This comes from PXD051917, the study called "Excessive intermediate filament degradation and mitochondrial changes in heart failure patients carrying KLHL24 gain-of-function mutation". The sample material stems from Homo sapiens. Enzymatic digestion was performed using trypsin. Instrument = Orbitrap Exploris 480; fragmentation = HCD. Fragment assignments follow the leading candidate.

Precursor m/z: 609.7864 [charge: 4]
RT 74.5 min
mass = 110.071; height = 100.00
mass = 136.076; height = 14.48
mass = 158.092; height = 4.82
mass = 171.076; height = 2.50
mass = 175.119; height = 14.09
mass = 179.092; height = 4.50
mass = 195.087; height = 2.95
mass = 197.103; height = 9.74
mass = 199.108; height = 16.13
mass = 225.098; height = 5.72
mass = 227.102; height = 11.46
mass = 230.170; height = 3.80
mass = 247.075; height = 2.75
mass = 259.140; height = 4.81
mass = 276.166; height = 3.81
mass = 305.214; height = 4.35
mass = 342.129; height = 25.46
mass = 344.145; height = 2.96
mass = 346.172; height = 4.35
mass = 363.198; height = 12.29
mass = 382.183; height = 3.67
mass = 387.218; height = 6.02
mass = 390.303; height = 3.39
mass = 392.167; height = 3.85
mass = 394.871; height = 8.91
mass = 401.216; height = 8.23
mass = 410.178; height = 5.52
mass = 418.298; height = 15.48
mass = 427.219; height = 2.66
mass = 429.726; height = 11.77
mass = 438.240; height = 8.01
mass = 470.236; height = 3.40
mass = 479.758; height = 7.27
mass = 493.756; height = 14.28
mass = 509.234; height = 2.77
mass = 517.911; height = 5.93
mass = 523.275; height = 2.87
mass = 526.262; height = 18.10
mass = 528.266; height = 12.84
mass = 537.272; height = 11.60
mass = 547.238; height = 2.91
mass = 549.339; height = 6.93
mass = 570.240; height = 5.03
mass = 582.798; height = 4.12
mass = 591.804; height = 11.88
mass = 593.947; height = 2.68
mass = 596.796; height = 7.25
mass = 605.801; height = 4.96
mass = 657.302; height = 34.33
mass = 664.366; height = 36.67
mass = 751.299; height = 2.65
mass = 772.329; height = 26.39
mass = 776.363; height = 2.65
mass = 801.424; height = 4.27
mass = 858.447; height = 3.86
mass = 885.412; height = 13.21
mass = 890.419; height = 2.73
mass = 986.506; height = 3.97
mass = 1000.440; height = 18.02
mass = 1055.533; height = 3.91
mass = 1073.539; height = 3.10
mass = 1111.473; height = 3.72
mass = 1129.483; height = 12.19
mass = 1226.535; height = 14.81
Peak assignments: 175.12 y1, 276.17 y2, 363.20 y3, 526.26 y4, 657.30 y5, 772.33 y6, 885.41 y7, 1000.44 y8, 1129.48 y9, 1226.54 y10, 418.30 b1, 549.34 b2, 664.37 b3, 801.42 b4, 401.22 b4++, 858.45 b5, 429.73 b5++, 986.51 b6, 493.76 b6++, 1073.54 b7, 537.27 b7++, 605.80 b8++, 776.36 b11++, 517.91 b11+++, 890.42 b13++, 593.95 b13+++, 158.09 y1-NH3, 259.14 y2-NH3, 346.17 y3-NH3, 509.23 y4-NH3, 1111.47 y9-H2O, 1055.53 b7-H2O, 528.27 b7-H2O++, 596.80 b8-H2O++, 390.30 a1, 195.09 internal-HG, 197.10 internal-SH-CO, 199.11 internal-PE-CO, 225.10 internal-SH, 227.10 internal-PE, 247.08 internal-MD, 342.13 internal-PED, 344.15 internal-DID, 410.18 internal-HGQS, 570.24 internal-PEDID, 110.07 immonium H, 136.08 immonium Y, 305.21 whole tag
Candidate peptides:
1) (+304.21)-LMDHGQSHPEDIDMYSTR [secure, 99%]
PTMs: a TMTpro tag on the N-terminus | Mass error: -0.2 ppm | Bond coverage: 17 of 17 | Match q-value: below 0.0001 | From protein: MICOS complex subunit MIC27 (APOOL, Q6UXV4) | Protein's organism: Homo sapiens | Precursor neutral mass: 2435.116 Da | Stretches of unproven order: none